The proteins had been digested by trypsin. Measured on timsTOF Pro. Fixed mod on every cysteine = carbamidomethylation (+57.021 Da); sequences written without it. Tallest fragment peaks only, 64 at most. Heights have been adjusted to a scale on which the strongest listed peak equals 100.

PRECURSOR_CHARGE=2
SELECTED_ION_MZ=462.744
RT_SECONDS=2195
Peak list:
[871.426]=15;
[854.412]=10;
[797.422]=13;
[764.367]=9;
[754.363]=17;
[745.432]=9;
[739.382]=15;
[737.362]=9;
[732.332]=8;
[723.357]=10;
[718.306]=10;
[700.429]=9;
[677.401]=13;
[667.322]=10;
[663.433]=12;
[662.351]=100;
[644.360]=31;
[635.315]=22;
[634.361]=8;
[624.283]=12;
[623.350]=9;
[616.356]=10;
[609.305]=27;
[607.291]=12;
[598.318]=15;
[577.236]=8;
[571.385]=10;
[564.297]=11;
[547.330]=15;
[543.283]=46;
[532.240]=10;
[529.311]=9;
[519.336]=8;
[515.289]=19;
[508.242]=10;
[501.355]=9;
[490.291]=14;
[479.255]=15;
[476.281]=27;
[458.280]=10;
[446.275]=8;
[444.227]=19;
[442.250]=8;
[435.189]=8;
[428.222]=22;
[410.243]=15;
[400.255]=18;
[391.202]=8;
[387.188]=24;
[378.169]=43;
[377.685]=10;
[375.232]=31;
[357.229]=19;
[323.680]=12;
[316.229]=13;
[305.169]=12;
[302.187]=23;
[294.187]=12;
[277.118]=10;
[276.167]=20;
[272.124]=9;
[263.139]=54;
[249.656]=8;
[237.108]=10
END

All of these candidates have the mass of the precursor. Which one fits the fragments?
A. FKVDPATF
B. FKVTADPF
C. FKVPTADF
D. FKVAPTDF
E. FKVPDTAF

Final answer: B, FKVTADPF. Count of matched b and y ions: 2 for A, 7 for B, 2 for C, 3 for D and 2 for E.

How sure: 99%
Matched peaks: b6 662.351 | y2 263.139 | y3 378.169 | b3 375.232 | b4 476.281 | int VTAD 387.188 | b2 276.167 | b3-H2O 357.229 | int KVTA 400.255 | b5 547.330 | b4-H2O 458.280 | y5-H2O 532.240 | b5-H2O 529.311